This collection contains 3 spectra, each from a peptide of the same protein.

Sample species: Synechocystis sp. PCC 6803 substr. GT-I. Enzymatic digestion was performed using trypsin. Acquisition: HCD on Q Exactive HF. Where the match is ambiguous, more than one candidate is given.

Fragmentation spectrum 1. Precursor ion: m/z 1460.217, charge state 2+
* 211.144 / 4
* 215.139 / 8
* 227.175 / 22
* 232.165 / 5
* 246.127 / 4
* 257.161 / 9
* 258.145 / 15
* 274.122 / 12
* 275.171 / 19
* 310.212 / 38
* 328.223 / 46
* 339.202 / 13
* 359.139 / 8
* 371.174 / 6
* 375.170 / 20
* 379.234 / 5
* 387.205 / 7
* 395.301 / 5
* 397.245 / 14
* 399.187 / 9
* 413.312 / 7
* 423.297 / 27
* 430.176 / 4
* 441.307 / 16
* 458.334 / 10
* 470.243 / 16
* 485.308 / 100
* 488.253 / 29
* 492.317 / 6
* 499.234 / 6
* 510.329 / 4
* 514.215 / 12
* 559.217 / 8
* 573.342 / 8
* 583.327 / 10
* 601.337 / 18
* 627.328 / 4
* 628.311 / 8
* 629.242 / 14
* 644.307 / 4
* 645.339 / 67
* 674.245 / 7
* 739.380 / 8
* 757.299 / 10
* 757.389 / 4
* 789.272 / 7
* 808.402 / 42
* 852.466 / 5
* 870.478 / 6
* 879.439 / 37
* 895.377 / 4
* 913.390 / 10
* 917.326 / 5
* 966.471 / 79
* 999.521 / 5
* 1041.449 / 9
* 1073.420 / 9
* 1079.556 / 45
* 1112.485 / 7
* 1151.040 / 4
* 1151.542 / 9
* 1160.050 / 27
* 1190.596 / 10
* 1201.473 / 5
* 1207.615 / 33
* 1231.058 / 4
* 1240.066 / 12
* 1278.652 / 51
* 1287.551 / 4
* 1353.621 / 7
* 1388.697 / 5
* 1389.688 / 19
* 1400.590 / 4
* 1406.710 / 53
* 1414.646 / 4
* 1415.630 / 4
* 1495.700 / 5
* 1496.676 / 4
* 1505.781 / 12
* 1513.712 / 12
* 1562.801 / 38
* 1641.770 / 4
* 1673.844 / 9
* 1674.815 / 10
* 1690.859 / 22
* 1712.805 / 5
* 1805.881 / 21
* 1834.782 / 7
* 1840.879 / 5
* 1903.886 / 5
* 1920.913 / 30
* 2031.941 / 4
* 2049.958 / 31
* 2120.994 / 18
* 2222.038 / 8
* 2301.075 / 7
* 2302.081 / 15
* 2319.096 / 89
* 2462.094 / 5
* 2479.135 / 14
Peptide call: IITLC[+57.0215]PTAEDDQGVQAQLSAYC[+57.0215]PIQK
Reliability: confident
Interpreted peaks: 211.144 [int(PI)], 215.139 [int(IT)], 227.175 [b2], 246.127 [int(LC[+57.0215]-CO)], 257.161 [y2-H2O], 258.145 [y2-NH3], 274.122 [int(LC[+57.0215])], 275.171 [y2], 310.212 [b3-H2O], 328.223 [b3], 339.202 [int(PIQ)], 359.139 [int(C[+57.0215]PT)], 371.174 [int(LC[+57.0215]P)], 375.170 [int(TLC[+57.0215])], 399.187 [int(PTAE)], 413.312 [a4], 423.297 [b4-H2O], 430.176 [int(C[+57.0215]PTA)], 441.307 [b4], 485.308 [y4], 488.253 [int(ITLC[+57.0215])], 499.234 [int(C[+57.0215]PIQ)], 514.215 [int(PTAED)], 573.342 [a5], 583.327 [b5-H2O], 601.337 [b5], 628.311 [y5-NH3], 629.242 [int(PTAEDD)], 645.339 [y5], 808.402 [y6], 852.466 [b8-H2O], 870.478 [b8], 879.439 [y7], 966.471 [y8], 999.521 [b9], 1079.556 [y9], 1151.040 [y21-H2O²⁺], 1151.542 [y21-NH3²⁺], 1160.050 [y21²⁺], 1190.596 [y10-NH3], 1207.615 [y10], 1231.058 [y22-H2O²⁺], 1240.066 [y22²⁺], 1278.652 [y11], 1388.697 [y12-H2O], 1389.688 [y12-NH3], 1406.710 [y12], 1414.646 [b13], 1495.700 [b14-H2O], 1505.781 [y13], 1513.712 [b14], 1562.801 [y14], 1641.770 [b15], 1673.844 [y15-NH3], 1690.859 [y15], 1712.805 [b16], 1805.881 [y16], 1840.879 [b17], 1903.886 [y17-NH3], 1920.913 [y17], 2031.941 [y18-H2O], 2049.958 [y18], 2120.994 [y19], 2222.038 [y20], 2301.075 [y21-H2O], 2302.081 [y21-NH3], 2319.096 [y21], 2462.094 [y22-NH3], 2479.135 [y22]

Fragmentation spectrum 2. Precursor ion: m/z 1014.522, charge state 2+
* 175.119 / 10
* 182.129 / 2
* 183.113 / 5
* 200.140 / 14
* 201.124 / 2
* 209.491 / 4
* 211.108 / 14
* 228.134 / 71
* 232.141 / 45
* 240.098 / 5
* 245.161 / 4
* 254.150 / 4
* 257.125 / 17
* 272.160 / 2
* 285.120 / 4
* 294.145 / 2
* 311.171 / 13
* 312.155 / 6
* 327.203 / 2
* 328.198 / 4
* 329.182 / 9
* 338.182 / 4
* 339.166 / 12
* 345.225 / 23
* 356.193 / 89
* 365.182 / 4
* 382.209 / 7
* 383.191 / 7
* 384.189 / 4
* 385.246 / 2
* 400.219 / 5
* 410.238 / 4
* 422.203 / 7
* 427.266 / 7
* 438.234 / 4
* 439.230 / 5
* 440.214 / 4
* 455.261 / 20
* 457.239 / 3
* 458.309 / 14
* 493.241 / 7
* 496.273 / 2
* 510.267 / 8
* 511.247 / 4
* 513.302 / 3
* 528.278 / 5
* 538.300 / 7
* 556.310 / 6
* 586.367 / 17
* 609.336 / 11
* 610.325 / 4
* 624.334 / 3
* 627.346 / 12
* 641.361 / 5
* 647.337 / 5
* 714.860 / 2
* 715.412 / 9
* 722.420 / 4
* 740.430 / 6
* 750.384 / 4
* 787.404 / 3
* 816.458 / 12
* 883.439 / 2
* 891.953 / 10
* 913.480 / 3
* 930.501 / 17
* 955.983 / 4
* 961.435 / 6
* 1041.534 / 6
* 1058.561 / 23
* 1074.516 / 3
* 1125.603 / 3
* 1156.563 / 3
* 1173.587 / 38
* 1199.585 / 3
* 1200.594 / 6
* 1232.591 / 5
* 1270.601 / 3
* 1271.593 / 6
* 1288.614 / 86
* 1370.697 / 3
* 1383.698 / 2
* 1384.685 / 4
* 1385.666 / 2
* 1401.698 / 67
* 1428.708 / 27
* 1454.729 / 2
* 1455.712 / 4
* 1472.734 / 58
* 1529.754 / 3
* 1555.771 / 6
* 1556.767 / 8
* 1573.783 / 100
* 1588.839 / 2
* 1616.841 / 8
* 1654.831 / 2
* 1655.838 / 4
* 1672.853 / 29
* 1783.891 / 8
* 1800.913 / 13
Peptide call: VQQVTALDDQNTEQLLGR
Reliability: confident
Interpreted peaks: 175.119 [y1], 183.113 [int(VT-H2O)], 200.140 [a2], 201.124 [int(VT)], 211.108 [b2-NH3], 228.134 [b2], 232.141 [y2], 254.150 [int(VTA-H2O)], 257.125 [int(QQ)], 272.160 [int(VTA)], 311.171 [int(QVT-H2O)], 328.198 [a3], 329.182 [int(QVT)], 338.182 [b3-H2O], 339.166 [b3-NH3], 345.225 [y3], 356.193 [b3], 385.246 [int(VTAL)], 400.219 [int(QVTA)], 427.266 [a4], 438.234 [b4-NH3], 455.261 [b4], 457.239 [int(QQVT)], 458.309 [y4], 538.300 [b5-H2O], 556.310 [b5], 586.367 [y5], 609.336 [b6-H2O], 610.325 [b6-NH3], 627.346 [b6], 715.412 [y6], 722.420 [b7-H2O], 740.430 [b7], 816.458 [y7], 891.953 [y16-H2O²⁺], 913.480 [y8-NH3], 930.501 [y8], 955.983 [y17-H2O²⁺], 1041.534 [y9-NH3], 1058.561 [y9], 1156.563 [y10-NH3], 1173.587 [y10], 1270.601 [y11-H2O], 1271.593 [y11-NH3], 1288.614 [y11], 1383.698 [y12-H2O], 1401.698 [y12], 1454.729 [y13-H2O], 1455.712 [y13-NH3], 1472.734 [y13], 1555.771 [y14-H2O], 1556.767 [y14-NH3], 1573.783 [y14], 1654.831 [y15-H2O], 1655.838 [y15-NH3], 1672.853 [y15], 1783.891 [y16-NH3], 1800.913 [y16]

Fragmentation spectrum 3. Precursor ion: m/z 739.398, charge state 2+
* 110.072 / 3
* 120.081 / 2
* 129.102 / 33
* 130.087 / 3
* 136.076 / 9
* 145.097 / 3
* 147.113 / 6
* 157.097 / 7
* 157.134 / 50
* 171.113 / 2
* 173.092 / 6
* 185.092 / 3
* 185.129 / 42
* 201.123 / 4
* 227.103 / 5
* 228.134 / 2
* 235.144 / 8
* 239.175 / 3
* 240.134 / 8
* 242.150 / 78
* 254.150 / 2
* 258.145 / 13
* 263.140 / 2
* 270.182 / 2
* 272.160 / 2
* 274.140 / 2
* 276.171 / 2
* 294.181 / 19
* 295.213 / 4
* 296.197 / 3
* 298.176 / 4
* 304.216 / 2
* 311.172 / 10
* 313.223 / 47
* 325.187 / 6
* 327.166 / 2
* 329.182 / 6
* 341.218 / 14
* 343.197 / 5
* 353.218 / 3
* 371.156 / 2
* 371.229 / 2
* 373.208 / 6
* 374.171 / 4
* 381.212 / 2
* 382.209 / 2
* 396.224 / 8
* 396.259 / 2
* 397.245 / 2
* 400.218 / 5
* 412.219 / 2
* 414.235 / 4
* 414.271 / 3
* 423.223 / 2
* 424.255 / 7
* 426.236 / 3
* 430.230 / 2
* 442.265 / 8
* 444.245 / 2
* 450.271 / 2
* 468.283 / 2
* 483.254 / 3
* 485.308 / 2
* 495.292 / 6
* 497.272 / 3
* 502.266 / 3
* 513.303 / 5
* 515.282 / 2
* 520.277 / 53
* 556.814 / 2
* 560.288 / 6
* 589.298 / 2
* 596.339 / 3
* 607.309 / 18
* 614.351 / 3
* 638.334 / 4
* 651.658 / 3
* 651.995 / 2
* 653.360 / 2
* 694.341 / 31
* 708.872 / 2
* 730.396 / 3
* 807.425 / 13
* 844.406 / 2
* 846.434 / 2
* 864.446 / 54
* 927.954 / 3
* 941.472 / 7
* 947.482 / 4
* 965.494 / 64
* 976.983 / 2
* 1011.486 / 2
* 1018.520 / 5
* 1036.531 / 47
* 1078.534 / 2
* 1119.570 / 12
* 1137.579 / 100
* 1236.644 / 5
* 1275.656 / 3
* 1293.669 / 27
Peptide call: ALGVTATGLSSPEFK
Reliability: confident
Interpreted peaks: 120.081 [imm. F], 129.102 [y1-H2O], 130.087 [y1-NH3], 145.097 [int(TA-CO)], 147.113 [y1], 157.097 [int(GV)], 157.134 [a2], 171.113 [int(LG)], 173.092 [int(TA)], 185.092 [int(SP)], 185.129 [b2], 201.123 [int(VT)], 227.103 [int(PE)], 240.134 [int(GVT-H2O)], 242.150 [b3], 254.150 [int(VTA-H2O)], 258.145 [int(GVT)], 270.182 [int(LGV)], 272.160 [int(VTA)], 274.140 [int(TAT)], 276.171 [y2-H2O], 294.181 [y2], 313.223 [a4], 329.182 [int(GVTA)], 341.218 [b4], 343.197 [int(ATGL)], 371.229 [int(LGVT)], 373.208 [int(VTAT)], 374.171 [int(PEF)], 414.271 [a5], 423.223 [y3], 424.255 [b5-H2O], 442.265 [b5], 483.254 [y9²⁺], 485.308 [a6], 495.292 [b6-H2O], 502.266 [y4-H2O], 513.303 [b6], 520.277 [y4], 560.288 [y11-H2O²⁺], 589.298 [y5-H2O], 596.339 [b7-H2O], 607.309 [y5], 614.351 [b7], 638.334 [y13-H2O²⁺], 653.360 [b8-H2O], 694.341 [y6], 730.396 [p-H2O²⁺], 807.425 [y7], 846.434 [y8-H2O], 864.446 [y8], 947.482 [y9-H2O], 965.494 [y9], 1018.520 [y10-H2O], 1036.531 [y10], 1119.570 [y11-H2O], 1137.579 [y11], 1236.644 [y12], 1275.656 [y13-H2O], 1293.669 [y13]

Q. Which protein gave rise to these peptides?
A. Putative OxPP cycle protein OpcA (opcA, P73720).

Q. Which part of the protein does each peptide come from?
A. ALGVTATGLSSPEFK (109-123), IITLCPTAEDDQGVQAQLSAYCPIQK (171-196), VQQVTALDDQNTEQLLGR (430-447).

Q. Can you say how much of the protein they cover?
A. Of the 475 residues in the protein, the peptides cover 59, or 12%.